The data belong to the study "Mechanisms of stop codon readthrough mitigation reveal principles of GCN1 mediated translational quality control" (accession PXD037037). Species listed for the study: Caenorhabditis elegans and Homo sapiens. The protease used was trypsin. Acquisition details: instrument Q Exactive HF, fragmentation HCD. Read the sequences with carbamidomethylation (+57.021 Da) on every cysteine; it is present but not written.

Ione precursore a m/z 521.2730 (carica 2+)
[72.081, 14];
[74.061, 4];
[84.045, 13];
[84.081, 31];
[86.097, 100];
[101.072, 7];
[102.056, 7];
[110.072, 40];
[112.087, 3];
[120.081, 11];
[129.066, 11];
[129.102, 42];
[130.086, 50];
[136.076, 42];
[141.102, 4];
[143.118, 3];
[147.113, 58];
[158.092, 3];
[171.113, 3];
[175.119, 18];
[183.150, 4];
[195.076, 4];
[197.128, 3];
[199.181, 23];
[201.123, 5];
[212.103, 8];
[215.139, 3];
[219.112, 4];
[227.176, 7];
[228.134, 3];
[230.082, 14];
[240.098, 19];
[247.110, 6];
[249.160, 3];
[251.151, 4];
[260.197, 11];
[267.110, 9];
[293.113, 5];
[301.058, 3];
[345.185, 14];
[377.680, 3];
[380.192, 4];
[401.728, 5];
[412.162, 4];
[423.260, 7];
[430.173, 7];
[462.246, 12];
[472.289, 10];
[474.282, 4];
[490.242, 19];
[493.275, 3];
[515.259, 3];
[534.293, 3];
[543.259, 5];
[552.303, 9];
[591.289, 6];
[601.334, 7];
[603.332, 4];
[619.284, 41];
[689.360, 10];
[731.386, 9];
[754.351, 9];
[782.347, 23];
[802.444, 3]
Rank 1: (pyro)-QQLHEYIK [99%]
Molecular formula: C48H72N12O14; Calculated monoisotopic mass: 1040.5291 Da; Mass error: +2.3 ppm; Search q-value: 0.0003; Organism: Caenorhabditis elegans; Measured neutral mass: 1040.531 Da; Order taken from the database: Q1-Q2
Peak labels: 147.113 [y1 +K], 260.197 [y2 +I], 423.260 [y3 +Y], 552.303 [y4 +E], 689.360 [y5 +H], 345.185 [y5(2+)], 802.444 [y6 +L], 401.728 [y6(2+)], 240.098 [b2 +(pyro)-QQ], 490.242 [b4 +LH], 619.284 [b5 +E], 782.347 [b6 +Y], 129.102 [y1-18], 130.086 [y1-17], 534.293 [y4-18], 84.045 [a1], 212.103 [a2], 462.246 [a4], 591.289 [a5], 754.351 [a6], 251.151 [internal-LH], 267.110 [internal-HE], 293.113 [internal-EY], 380.192 [internal-LHE], 412.162 [internal-HEY-18], 430.173 [internal-HEY], 543.259 [internal-LHEY], 84.081 [immonium K-17], 86.097 [immonium L/I], 101.072 [immonium Q], 102.056 [immonium E], 110.072 [immonium H], 136.076 [immonium Y]